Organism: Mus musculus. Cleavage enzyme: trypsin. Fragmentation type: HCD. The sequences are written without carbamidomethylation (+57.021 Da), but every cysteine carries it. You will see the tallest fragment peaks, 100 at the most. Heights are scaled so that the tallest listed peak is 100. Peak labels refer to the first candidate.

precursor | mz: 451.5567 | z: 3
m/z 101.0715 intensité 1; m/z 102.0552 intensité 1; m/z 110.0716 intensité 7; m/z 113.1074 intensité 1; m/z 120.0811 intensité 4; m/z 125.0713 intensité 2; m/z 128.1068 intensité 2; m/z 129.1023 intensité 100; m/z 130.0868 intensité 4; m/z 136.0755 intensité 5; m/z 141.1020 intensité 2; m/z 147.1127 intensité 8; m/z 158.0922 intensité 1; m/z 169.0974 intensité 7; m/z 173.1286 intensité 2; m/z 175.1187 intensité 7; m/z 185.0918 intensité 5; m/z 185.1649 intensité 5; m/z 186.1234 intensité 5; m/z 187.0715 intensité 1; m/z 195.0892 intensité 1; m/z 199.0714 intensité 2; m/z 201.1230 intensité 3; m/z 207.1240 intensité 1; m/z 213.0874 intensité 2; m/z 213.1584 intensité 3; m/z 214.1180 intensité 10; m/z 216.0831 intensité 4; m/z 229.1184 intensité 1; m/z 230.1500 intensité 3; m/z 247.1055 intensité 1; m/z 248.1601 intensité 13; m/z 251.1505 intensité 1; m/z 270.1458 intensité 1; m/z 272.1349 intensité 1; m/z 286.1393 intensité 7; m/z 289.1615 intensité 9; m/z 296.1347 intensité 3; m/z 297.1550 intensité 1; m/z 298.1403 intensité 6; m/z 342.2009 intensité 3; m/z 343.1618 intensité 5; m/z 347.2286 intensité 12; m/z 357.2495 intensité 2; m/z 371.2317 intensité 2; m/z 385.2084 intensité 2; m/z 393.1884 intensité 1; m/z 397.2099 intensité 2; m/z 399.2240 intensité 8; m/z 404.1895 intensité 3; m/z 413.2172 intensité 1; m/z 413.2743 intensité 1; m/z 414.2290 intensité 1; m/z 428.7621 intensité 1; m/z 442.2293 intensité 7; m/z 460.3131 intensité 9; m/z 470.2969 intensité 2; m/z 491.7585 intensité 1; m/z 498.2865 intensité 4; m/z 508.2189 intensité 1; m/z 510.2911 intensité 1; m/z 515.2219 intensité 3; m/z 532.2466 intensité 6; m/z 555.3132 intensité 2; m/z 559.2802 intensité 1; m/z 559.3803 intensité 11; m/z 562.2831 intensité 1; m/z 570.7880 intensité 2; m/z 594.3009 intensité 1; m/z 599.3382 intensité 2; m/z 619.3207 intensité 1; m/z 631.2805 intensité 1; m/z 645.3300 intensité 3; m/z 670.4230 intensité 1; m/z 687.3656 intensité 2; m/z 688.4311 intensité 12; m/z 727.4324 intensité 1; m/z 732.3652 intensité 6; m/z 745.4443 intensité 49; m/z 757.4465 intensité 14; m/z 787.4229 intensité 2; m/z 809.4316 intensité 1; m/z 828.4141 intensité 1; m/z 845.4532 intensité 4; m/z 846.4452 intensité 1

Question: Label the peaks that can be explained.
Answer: y1 +R (175.12) | y2 +N (289.16) | y3 +D (404.19) | y4 +Q (532.25) | y5 +L (645.33) | y6 +S (732.37) | y7 +L (845.45) | y8^2+ +H (491.76) | y10^2+ +TG (570.79) | y11^2+ +P (619.32) | y11^3+ (413.22) | b2 +DP (213.09) | b5 +TGH (508.22) | y1-NH3 (158.09) | y2-NH3 (272.13) | y4-NH3 (515.22) | y7-NH3 (828.41) | y7-H2O^2+ (414.23) | y10-NH3^2+ (562.28) | a2 (185.09) | a3 (286.14) | Imm-Q (101.07) | Imm-H (110.07)

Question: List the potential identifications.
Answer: DPTGHLSLQDNR
How sure: 99%